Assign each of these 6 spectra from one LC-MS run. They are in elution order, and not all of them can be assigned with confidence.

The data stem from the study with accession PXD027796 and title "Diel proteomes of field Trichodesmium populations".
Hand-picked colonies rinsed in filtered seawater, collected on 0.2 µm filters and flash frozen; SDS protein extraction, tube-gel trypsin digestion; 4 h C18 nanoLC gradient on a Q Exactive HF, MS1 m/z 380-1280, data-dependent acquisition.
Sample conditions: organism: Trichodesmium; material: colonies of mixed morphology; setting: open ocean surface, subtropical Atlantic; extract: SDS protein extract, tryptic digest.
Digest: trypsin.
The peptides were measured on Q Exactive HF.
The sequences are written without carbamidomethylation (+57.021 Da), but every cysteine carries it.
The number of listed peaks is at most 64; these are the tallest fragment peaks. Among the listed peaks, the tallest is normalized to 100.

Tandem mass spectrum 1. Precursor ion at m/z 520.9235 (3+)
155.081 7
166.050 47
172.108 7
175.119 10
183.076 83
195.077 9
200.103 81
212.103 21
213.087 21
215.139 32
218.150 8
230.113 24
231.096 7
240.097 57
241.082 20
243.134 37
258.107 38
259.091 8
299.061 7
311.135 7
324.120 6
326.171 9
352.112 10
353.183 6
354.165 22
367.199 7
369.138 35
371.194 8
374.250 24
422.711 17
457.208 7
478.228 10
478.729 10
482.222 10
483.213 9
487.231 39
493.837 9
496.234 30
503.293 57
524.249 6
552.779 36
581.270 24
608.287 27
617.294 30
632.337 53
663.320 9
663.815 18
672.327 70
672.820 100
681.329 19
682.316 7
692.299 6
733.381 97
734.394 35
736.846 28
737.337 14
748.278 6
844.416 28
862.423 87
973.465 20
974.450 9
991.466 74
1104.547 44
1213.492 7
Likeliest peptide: AQQELEEAED[Methyl]RTK
ID confidence: 35%
Other contenders: AQQELEEAE[Methyl]DRTK (30%); AQQELEEAEDR[Methyl]TK (25%)
These differ only in where the modification sits.
Fragment assignments (best match):
672.820	y11-17(2+)
733.381	y6
862.423	y7
183.076	b2-17
200.103	b2
991.466	y8
672.327	y11-18(2+)
240.097	internal-QE-18
1104.547	y9
487.231	y8-18(2+)
258.107	internal-QE
243.134	internal-EL
552.779	y9(2+)
215.139	internal-EL-28
617.294	y10(2+)
496.234	y8(2+)
844.416	y7-18
736.846	y12-17(2+)
608.287	y10-18(2+)
230.113	internal-QE-28
973.465	y8-18
241.082	internal-EE-18
681.329	y11(2+)
422.711	y7-18(2+)
974.450	y8-17
259.091	internal-EE
371.194	internal-QEL
311.135	b3-17
457.208	b4
231.096	internal-EE-28
367.199	y6(2+)
172.108	a2
353.183	internal-QEL-18

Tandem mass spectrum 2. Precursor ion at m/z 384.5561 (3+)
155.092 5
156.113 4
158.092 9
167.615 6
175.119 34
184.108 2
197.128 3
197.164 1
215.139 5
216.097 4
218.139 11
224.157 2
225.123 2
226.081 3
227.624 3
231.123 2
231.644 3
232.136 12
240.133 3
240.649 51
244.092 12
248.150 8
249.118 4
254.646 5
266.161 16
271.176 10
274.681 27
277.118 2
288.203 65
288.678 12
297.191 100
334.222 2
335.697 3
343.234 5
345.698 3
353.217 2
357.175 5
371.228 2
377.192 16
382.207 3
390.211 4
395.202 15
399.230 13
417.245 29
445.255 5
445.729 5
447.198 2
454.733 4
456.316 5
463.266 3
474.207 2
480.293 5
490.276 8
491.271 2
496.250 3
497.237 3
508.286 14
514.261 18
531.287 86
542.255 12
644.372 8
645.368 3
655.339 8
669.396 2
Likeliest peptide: unidentified

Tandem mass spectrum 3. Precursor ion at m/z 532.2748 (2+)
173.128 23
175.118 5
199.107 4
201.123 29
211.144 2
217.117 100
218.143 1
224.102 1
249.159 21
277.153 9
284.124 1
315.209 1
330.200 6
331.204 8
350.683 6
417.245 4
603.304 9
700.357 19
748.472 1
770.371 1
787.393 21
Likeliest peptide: no reliable match

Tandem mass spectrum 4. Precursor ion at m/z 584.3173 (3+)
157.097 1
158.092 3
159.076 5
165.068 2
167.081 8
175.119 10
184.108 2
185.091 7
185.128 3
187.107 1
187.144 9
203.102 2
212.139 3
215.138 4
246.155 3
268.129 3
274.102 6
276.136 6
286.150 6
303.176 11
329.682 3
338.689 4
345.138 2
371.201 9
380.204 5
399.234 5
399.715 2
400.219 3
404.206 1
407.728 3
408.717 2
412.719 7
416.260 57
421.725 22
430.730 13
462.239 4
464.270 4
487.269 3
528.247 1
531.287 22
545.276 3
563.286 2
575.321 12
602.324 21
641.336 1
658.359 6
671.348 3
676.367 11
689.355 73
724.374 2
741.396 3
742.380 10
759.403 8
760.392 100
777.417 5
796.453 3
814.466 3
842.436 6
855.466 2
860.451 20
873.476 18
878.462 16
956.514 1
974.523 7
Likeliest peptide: M[Oxidation]KSVLTTTIASADLGGR[Methyl]
ID confidence: 40%
Fragment assignments:
760.392	y8
689.355	y7
416.260	y4
531.287	y5
602.324	y6
860.451	b8-18
873.476	y9
878.462	b8
430.730	b8-18(2+)
575.321	b5
303.176	y3
676.367	b6
742.380	y8-18
187.144	internal-LT-28
759.403	b7-18
185.091	internal-TT-18
974.523	y10
286.150	y3-17
658.359	b6-18
274.102	internal-SAD
276.136	b2
399.234	y4-17
159.076	internal-AS
380.204	b7-18(2+)
777.417	b7
462.239	b4
215.138	internal-LT
338.689	b6(2+)
212.139	b2-64
329.682	b6-18(2+)
185.128	internal-IA
246.155	y2
814.466	b8-64
487.269	b9-18(2+)
671.348	y7-18
203.102	internal-TT
855.466	y9-18
345.138	internal-ASAD
956.514	y10-18
187.107	internal-SV

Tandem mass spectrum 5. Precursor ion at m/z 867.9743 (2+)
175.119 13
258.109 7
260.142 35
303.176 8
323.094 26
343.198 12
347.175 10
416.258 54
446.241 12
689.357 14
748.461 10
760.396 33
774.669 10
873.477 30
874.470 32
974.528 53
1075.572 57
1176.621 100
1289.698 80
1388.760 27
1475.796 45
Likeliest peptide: MKSVLTTTIASADLGGR[Methyl]
ID confidence: 45%
Other contenders: MKSVLTTTIASAD[Methyl]LGGR (25%)
These differ only in where the modification sits.
Fragment assignments (best match):
1176.621	y12
1289.698	y13
1075.572	y11
416.258	y4
974.528	y10
1475.796	y15
260.142	b2
760.396	y8
873.477	y9
1388.760	y14
689.357	y7
446.241	b4
343.198	internal-IASA
347.175	b3
303.176	y3

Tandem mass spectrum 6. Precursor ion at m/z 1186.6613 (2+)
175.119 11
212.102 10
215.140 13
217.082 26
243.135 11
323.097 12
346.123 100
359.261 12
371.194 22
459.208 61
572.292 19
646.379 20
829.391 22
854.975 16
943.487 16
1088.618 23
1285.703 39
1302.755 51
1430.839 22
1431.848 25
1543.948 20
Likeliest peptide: none found